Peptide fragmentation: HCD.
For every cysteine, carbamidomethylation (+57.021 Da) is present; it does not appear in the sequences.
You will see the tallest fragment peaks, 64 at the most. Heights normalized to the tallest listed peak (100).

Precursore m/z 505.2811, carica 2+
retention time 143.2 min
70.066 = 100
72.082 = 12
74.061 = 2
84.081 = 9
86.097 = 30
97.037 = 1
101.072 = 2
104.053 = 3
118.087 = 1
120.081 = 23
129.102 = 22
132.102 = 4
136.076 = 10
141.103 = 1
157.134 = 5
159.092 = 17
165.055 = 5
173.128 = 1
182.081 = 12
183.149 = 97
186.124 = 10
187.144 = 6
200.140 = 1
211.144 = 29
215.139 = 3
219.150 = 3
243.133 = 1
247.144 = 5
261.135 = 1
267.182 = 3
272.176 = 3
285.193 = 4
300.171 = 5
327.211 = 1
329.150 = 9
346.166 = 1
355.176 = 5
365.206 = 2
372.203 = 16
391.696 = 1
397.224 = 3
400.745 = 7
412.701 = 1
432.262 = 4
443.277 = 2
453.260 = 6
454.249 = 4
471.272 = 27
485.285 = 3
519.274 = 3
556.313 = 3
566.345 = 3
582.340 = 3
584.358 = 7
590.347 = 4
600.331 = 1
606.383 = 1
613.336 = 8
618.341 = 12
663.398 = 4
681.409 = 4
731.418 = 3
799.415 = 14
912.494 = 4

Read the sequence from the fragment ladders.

The 2+ precursor ion, m/z 505.2811, has neutral mass 1008.548 Da.

y ions: C-terminus first, starting mass water plus a proton (19.018):
y1 182.081: +163.063 = Y
y2 329.150: +147.069 = F
y4 556.313: +227.163 = possibly K + V
y5 613.336: +57.023 = G
y6 799.415: +186.079 = W
y7 912.494: +113.079 = L/I
Whole peptide (MH+) minus the last y ion: 97.06 = P

b ladder, read from the N-terminal end, beginning with a proton (1.007):
b2 211.144: +210.137 = possibly L/I + P
b3 397.224: +186.080 = W
b4 454.249: +57.025 = G
b5 582.340: +128.091 = K
b6 681.409: +99.069 = V
Step from the final b ion to the whole peptide (MH+ - H2O): 310.14 = possibly F + Y

The peptide that matches is PLWGKVFY, with a calculated mass of 1008.543 Da. The mass differences alone cannot distinguish L from I.

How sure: near certain, 99%
Assignments: 182.081 (y1); 329.150 (y2); 556.313 (y4); 613.336 (y5); 799.415 (y6); 912.494 (y7); 211.144 (b2); 397.224 (b3); 454.249 (b4); 582.340 (b5); 681.409 (b6); 391.696 (y6-17^2); 663.398 (b6-18); 183.149 (a2); 186.124 (internal GK); 219.150 (internal VF-28); 247.144 (internal VF); 272.176 (internal LW-28); 285.193 (internal GKV); 300.171 (internal LW); 372.203 (internal WGK); 432.262 (internal GKVF); 471.272 (internal WGKV); 485.285 (internal LWGK); 70.066 (imm. P); 72.082 (imm. V); 84.081 (imm. K-17); 86.097 (imm. L/I); 120.081 (imm. F); 136.076 (imm. Y); 159.092 (imm. W)